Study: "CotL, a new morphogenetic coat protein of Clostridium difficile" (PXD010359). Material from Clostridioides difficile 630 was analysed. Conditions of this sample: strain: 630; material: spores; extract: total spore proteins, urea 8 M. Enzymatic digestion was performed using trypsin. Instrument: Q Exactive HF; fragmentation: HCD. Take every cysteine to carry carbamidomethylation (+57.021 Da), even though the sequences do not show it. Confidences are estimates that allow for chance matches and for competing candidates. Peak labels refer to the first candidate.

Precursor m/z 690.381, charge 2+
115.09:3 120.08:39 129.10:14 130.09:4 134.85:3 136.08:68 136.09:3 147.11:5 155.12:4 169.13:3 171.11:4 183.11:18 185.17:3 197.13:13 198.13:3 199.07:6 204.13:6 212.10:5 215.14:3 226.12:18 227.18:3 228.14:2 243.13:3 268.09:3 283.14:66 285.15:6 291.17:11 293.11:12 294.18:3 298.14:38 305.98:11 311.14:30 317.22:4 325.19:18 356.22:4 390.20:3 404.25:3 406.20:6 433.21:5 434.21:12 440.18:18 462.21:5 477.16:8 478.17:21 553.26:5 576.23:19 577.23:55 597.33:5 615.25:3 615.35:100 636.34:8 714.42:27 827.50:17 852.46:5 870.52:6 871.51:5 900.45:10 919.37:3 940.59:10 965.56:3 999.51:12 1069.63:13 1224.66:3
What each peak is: 147.11 [y1 +K]; 204.13 [y2 +G]; 291.17 [y3 +S]; 404.25 [y4 +L]; 615.35 [y6 +PN]; 714.42 [y7 +V]; 827.50 [y8 +L]; 940.59 [y9 +L]; 1069.63 [y10 +E]; 311.14 [b2 +FY]; 440.18 [b3 +E]; 553.26 [b4 +L]; 129.10 [y1-H2O]; 130.09 [y1-NH3]; 597.33 [y6-H2O]; 283.14 [a2]; 169.13 [VP-CO internal]; 197.13 [VP internal]; 212.10 [PN internal]; 215.14 [EL-CO internal]; 227.18 [LL internal]; 243.13 [EL internal]; 293.11 [YE internal]; 325.19 [PNL internal]; 356.22 [ELL internal]; 406.20 [YEL internal]; 120.08 [immonium F]; 136.08 [immonium Y]; 198.13 [VP internal+i]
Rank 1: FYELLVPNLSGK - firm, 99%
Modifications: none; Chemical formula: C66H102N14O18; Calculated mass: 1378.7497 Da; Share of listed intensity explained: 62%; Order taken from the database: F1-Y2, P7-N8